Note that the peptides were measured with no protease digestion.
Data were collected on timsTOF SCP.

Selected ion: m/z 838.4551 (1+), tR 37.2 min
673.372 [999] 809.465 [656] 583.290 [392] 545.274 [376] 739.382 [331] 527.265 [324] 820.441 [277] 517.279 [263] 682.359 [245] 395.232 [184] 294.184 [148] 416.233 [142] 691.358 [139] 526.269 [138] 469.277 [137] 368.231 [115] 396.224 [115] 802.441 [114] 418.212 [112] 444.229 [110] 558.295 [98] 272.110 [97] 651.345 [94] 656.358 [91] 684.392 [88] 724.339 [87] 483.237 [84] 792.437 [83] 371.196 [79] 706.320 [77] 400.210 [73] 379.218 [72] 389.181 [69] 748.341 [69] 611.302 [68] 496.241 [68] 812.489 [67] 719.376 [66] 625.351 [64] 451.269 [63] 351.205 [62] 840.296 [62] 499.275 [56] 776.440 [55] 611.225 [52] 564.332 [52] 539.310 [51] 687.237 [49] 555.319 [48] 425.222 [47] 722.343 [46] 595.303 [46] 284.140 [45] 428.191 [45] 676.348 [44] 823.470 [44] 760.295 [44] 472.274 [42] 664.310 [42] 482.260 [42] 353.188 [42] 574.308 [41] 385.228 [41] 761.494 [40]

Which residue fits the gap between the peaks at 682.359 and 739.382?
Between the peaks lies a gap of 57.023, matching glycine (G), for which the residue mass is 57.021.

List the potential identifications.
VGVGMTKF
Confidence: near certain

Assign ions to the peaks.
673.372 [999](b7) 809.465 [656](none) 583.290 [392](y5) 545.274 [376](b6) 739.382 [331](y7) 527.265 [324](b6-H2O) 820.441 [277](precursor-H2O) 517.279 [263](a6) 682.359 [245](y6) 395.232 [184](y3) 294.184 [148](y2) 416.233 [142](a5) 691.358 [139](none) 526.269 [138](y4) 469.277 [137](none) 368.231 [115](none) 396.224 [115](none) 802.441 [114](none) 418.212 [112](int GMTK) 444.229 [110](b5) 558.295 [98](none) 272.110 [97](none) 651.345 [94](none) 656.358 [91](none) 684.392 [88](none) 724.339 [87](none) 483.237 [84](none) 792.437 [83](none) 371.196 [79](none) 706.320 [77](none) 400.210 [73](none) 379.218 [72](none) 389.181 [69](int VGMT) 748.341 [69](none) 611.302 [68](none) 496.241 [68](none) 812.489 [67](none) 719.376 [66](none) 625.351 [64](none) 451.269 [63](none) 351.205 [62](none) 840.296 [62](none) 499.275 [56](none) 776.440 [55](none) 611.225 [52](none) 564.332 [52](none) 539.310 [51](none) 687.237 [49](none) 555.319 [48](none) 425.222 [47](none) 722.343 [46](none) 595.303 [46](none) 284.140 [45](none) 428.191 [45](none) 676.348 [44](none) 823.470 [44](none) 760.295 [44](none) 472.274 [42](none) 664.310 [42](none) 482.260 [42](none) 353.188 [42](none) 574.308 [41](none) 385.228 [41](none) 761.494 [40](none)

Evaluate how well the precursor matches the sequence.
The m/z calculates to 838.4491, so the error is +7.1 ppm.

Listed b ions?
b5, b6 and b7.

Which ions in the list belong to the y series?
y2, y3, y4, y5, y6 and y7.